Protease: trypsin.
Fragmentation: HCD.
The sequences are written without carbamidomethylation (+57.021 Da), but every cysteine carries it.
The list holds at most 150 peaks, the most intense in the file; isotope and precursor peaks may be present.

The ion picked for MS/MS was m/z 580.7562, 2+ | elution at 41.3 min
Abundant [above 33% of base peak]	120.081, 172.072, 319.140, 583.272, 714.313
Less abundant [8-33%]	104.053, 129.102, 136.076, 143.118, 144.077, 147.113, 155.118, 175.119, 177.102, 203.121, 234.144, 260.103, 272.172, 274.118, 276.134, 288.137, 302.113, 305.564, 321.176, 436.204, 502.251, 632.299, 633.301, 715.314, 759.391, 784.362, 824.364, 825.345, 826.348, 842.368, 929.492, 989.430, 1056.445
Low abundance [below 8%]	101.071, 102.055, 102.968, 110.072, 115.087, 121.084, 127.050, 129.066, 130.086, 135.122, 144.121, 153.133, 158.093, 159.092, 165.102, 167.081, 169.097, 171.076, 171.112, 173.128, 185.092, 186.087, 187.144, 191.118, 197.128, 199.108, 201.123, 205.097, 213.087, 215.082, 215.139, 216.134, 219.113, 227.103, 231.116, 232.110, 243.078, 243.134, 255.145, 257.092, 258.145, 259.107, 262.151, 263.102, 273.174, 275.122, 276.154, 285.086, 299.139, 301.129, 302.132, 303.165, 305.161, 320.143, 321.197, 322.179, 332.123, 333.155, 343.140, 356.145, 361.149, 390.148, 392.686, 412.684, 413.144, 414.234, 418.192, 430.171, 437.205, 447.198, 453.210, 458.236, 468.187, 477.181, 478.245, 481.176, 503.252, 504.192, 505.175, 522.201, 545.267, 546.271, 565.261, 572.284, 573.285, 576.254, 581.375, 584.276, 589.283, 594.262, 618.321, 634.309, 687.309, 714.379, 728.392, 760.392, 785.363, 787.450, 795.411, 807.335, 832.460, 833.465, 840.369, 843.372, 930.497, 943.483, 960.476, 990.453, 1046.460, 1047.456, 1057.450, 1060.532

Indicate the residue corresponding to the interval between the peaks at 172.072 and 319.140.
For a gap of 147.068, the match is phenylalanine (F), with residue mass 147.068.

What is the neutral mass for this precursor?
Neutral mass: 1159.498 Da; formula: (m/z − 1.00728) × 2.

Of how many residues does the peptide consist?
10 amino acid residues.

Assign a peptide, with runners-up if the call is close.
NGFQMFDSSK
Match probability: 99%
Not ruled out: none close

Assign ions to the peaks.
120.081  imm. F
714.313  y6
172.072  b2
319.140  b3
583.272  y5
321.176  y3
825.345  y7-NH3
436.204  y4
842.368  y7
129.102  y1-H2O
302.113  b3-NH3
177.102  internal GF-CO
144.077  a2
234.144  y2
260.103  internal QM
715.314  y6 13C
147.113  y1
826.348  y7-NH3 13C
276.134  internal FQ
104.053  imm. M
824.364  y7-H2O
989.430  y8
584.276  y5 13C
101.071  imm. Q
843.372  y7 13C
205.097  internal GF
121.084  imm. F 13C
263.102  internal FD
130.086  y1-NH3
412.684  y7-H2O^2+
320.143  b3 13C
1046.460  y9
216.134  y2-H2O
301.129  b3-H2O
322.179  y3 13C
447.198  b4
333.155  internal GFQ
303.165  y3-H2O
418.192  y4-H2O
565.261  y5-H2O
430.171  b4-NH3
522.201  internal QMFD
302.132  b3-H2O 13C
437.205  y4 13C
481.176  internal MFDS
232.110  internal QM-CO
1047.456  y9 13C

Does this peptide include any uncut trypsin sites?
Zero.